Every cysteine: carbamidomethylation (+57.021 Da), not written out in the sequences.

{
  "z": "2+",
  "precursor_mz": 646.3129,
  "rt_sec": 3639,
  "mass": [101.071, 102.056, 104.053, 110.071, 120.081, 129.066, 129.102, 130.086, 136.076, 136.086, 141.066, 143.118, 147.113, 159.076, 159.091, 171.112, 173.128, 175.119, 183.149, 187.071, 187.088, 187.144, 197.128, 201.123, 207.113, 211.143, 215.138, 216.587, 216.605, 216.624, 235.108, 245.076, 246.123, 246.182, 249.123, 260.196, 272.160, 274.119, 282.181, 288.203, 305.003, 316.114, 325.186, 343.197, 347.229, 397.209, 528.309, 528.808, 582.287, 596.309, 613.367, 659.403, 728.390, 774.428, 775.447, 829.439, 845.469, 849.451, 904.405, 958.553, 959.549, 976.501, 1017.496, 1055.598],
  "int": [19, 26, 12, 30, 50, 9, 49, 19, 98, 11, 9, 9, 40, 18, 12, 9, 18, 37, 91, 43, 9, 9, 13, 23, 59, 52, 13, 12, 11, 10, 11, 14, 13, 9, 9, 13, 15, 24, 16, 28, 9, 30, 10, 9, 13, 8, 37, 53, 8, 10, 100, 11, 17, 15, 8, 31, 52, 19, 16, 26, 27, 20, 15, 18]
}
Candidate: ADEFTDPVELR
Chance of being right: 0.99
Molecular formula: C56H86N14O21
Calculated monoisotopic mass: 1290.6092 Da
Precursor mass error: +1.6 ppm
Explained intensity: 26%
Backbone bonds with an ion: 7 of 10
Neutral mass: 1290.611 Da
Order taken from the database: A1-D2, P7-E9
Fragment ions: 102.056 imm E; 120.081 imm F; 159.076 a2; 175.119 y1; 187.071 b2; 288.203 y2; 316.114 b3; 613.367 y5; 728.390 y6; 829.439 y7; 976.501 y8

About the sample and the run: The proteins underwent trypsin digestion. Acquisition: HCD on Q Exactive HF-X.